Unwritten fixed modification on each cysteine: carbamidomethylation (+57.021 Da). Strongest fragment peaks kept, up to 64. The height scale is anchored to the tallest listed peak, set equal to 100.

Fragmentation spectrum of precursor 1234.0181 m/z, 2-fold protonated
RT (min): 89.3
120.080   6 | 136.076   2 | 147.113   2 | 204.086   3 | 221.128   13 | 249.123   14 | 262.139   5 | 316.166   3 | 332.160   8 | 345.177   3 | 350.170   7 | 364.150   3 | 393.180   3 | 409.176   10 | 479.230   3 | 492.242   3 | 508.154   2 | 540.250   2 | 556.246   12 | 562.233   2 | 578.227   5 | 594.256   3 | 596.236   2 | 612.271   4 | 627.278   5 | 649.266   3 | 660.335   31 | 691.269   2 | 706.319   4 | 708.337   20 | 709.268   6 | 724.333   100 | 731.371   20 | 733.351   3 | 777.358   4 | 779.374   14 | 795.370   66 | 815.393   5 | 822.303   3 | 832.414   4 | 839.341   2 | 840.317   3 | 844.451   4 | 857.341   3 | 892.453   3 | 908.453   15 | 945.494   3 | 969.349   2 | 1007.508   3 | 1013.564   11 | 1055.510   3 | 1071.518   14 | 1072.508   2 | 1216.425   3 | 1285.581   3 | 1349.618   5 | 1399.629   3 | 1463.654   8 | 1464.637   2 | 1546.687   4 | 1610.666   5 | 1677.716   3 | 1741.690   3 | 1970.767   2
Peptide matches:
* TFTFDNMM(ox)NDYYIAPAFM(ox)DK 0.99
Mods: oxidation on M8 and oxidation on M18
Formula: C111H155N23O35S3
Calculated monoisotopic mass: 2466.0218 Da
Precursor error: -0.1 ppm
Share of listed intensity explained: 78%
Neutral mass: 2466.022 Da
Stretches of unproven order: T1-F2, N6-M7, D10-Y11
Fragment assignments: y_1 = 147.113; y_2 = 262.139; y_3 = 409.176; y_4 = 556.246; y_5 = 627.278; y_6 = 724.333; y_7 = 795.370; y_8 = 908.453; y_9 = 1071.518; y_11 = 1349.618; y_12 = 1463.654; y_13 = 1610.666; y_16 = 1970.767; b_2 = 249.123; b_3 = 350.170; b_5 = 612.271; b_7 = 857.341; y_3-CH4SO = 345.177; y_4-CH4SO = 492.242; y_6-CH4SO = 660.335; y_6-H2O = 706.319; y_7-CH4SO = 731.371; y_7-H2O = 777.358; y_8-CH4SO = 844.451; y_13-CH4SO = 1546.687; b_3-H2O = 332.160; b_4-H2O = 479.230; b_5-H2O = 594.256; b_7-H2O = 839.341; b_7-NH3 = 840.317; b_10-NH3 = 1216.425; a_2 = 221.128; internal PAF = 316.166; internal TFD = 364.150; internal DNMM(ox) = 508.154; internal PAFM(ox)D = 578.227; imm. F = 120.080; imm. Y = 136.076

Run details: Sample species: Marchantia polymorpha. The sample: run type: fraction series; material: thallus with rhizoids; pooled conditions: Tak-1, Tak-2, Mpfer-1, Mpmri-1; extract: strong cation exchange fractionation; fraction: SCX fraction 5. Digestion of the proteins employed trypsin. Note that the data were acquired on Q Exactive Plus with HCD fragmentation.